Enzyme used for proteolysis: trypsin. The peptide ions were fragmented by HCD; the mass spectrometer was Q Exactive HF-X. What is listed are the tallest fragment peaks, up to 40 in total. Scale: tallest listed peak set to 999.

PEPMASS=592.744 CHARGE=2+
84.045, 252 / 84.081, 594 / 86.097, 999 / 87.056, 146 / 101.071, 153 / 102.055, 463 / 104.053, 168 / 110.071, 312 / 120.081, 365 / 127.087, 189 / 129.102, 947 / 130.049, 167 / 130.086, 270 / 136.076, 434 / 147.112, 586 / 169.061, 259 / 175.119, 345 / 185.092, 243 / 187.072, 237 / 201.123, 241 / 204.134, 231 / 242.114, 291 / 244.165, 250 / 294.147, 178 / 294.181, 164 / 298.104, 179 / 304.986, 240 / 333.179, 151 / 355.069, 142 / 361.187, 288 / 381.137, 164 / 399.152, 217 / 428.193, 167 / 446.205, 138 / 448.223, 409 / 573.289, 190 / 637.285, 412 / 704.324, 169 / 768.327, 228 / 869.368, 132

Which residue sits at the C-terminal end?
Lysine, i.e. K.

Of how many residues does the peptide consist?
10 amino acid residues.

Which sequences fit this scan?
1. EGETMDDLM[Oxidation]K, 99%

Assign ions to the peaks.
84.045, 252 imm(E-18) / 84.081, 594 imm(K-17) / 86.097, 999 imm(L/I) / 87.056, 146 none / 101.071, 153 none / 102.055, 463 a1 / 104.053, 168 imm(M) / 110.071, 312 none / 120.081, 365 none / 127.087, 189 none / 129.102, 947 y1-18 / 130.049, 167 none / 130.086, 270 y1-17 / 136.076, 434 none / 147.112, 586 y1 / 169.061, 259 b2-18 / 175.119, 345 none / 185.092, 243 none / 187.072, 237 b2 / 201.123, 241 none / 204.134, 231 none / 242.114, 291 none / 244.165, 250 none / 294.147, 178 y2 / 294.181, 164 none / 298.104, 179 b3-18 / 304.986, 240 none / 333.179, 151 none / 355.069, 142 none / 361.187, 288 none / 381.137, 164 none / 399.152, 217 b4-18 / 428.193, 167 none / 446.205, 138 none / 448.223, 409 none / 573.289, 190 y5-64 / 637.285, 412 y5 / 704.324, 169 y6-64 / 768.327, 228 y6 / 869.368, 132 y7